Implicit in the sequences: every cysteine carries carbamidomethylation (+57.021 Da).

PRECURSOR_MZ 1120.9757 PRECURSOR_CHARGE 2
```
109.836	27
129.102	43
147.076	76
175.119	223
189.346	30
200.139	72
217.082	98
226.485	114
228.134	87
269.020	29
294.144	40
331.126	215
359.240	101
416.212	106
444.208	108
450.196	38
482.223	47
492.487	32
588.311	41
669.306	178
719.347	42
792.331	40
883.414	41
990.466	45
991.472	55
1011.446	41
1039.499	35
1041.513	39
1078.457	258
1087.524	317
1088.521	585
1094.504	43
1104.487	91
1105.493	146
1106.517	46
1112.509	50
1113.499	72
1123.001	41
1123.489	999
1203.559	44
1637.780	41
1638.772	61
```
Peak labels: 175.119 (y1); 359.240 (y3); 588.311 (y5); 719.347 (y6); 990.466 (y9); 1087.524 (y10); 217.082 (b2); 331.126 (b3); 444.208 (b4); 416.212 (a4); 991.472 (y9 isotope)
Potential peptides:
#1 SENLMDTTM[Oxidation]DPPSSMNDALR (0.65)
#2 SENLM[Oxidation]DTTMDPPSSMNDALR (0.25)
Precursor neutral mass: 2239.937 Da

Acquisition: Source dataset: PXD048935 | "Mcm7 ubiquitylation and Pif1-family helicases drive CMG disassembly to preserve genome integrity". The sample derives from Saccharomyces cerevisiae. Sample details: strain: W303 background; material: cell extract immunoprecipitate; time: mid S-phase; extract: IgG immunoprecipitation, gel lane cut into 40 slices. Proteins were proteolysed with trypsin. What were the spectra measured on? Orbitrap Exploris 480.